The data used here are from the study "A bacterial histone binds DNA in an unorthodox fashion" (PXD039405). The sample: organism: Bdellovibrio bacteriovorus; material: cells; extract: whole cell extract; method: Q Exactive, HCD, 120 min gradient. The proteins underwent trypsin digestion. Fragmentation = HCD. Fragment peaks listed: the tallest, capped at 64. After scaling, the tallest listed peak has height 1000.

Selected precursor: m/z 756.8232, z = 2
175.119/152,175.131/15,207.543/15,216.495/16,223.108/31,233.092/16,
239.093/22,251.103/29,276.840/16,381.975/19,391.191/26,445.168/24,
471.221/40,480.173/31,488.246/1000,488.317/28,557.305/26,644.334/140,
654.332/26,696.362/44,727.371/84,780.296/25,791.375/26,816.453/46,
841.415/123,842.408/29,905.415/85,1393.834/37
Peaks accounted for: 175.119 y1 +R | 391.191 y3 +TD | 488.246 y4 +P | 644.334 y6 +GV | 791.375 y7 +M[Oxidation] | 905.415 y8 +N | 251.103 b2 +YS | 480.173 b4 +DN | 471.221 y4-NH3 | 727.371 y7-CH4SO | 841.415 y8-CH4SO | 233.092 b2-H2O | 223.108 a2 | 445.168 int. SDNQ
Candidates, best first: {"YSDNQNM[Oxidation]GVPTDR": "near certain"}
Modified residues: oxidation on M7
Error: +0.5 ppm
Explained intensity: 83%
Cleavages seen: 8 of 12
Residues whose order the peaks leave open: Y1-S2, D3-N4, G8-V9, T11-D12